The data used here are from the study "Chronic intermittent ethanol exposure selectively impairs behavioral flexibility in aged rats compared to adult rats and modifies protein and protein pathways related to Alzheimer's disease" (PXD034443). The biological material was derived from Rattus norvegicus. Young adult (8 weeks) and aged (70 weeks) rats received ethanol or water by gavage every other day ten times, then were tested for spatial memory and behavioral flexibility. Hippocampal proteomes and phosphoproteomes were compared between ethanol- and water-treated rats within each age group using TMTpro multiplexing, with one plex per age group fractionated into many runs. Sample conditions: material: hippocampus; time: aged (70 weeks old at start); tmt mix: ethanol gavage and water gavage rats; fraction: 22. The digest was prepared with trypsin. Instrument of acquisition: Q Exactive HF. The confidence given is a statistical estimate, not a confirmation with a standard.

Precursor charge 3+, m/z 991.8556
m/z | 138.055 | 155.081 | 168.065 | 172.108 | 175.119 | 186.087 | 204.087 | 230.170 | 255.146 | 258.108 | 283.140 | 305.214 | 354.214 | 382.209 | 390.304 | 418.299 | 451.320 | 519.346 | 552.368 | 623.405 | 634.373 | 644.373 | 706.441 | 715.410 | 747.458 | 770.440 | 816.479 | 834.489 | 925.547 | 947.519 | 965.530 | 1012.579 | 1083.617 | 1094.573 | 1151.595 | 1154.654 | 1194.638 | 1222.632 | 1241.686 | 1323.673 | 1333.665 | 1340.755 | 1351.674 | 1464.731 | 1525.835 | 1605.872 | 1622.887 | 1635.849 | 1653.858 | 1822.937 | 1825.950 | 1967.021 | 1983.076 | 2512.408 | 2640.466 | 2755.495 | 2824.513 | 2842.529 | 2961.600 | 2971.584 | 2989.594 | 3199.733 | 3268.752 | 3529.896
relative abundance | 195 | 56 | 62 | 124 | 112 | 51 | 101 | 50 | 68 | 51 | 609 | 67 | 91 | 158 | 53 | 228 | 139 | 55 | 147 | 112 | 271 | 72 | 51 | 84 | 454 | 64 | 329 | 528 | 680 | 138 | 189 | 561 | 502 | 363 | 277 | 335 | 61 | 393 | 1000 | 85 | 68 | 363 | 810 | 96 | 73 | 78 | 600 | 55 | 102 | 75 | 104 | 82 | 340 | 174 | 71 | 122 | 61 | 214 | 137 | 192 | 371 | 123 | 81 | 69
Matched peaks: 175.119 y(1), 644.373 y(5), 715.410 y(6), 925.547 y(8), 1012.579 y(9), 1083.617 y(10), 1154.654 y(11), 1241.686 y(12), 1340.755 y(13), 1525.835 y(15), 1622.887 y(16), 418.299 b(1), 634.373 b(3), 747.458 b(4), 834.489 b(5), 965.530 b(6), 1094.573 b(7), 1151.595 b(8), 1222.632 b(9), 1351.674 b(10), 1605.872 y(16)-NH3, 816.479 b(5)-H2O, 947.519 b(6)-H2O, 1333.665 b(10)-H2O, 390.304 a(1), 1194.638 a(9), 1323.673 a(10), 155.081 int. PG, 186.087 int. GQ, 258.108 int. EGA, 283.140 int. PGQ, 382.209 int. PGQV, 305.214 cleaved tag
Plausible peptides: {"(+304.21)-ISEISMEGAEPGQVSAASPLANLIER": "99%"}
Mods: a TMTpro tag on the N-terminus | Formula: C121[13C]7H214N32[15N]2O44S | Calculated monoisotopic mass: 2972.5449 Da | Bond coverage: 19 of 25 | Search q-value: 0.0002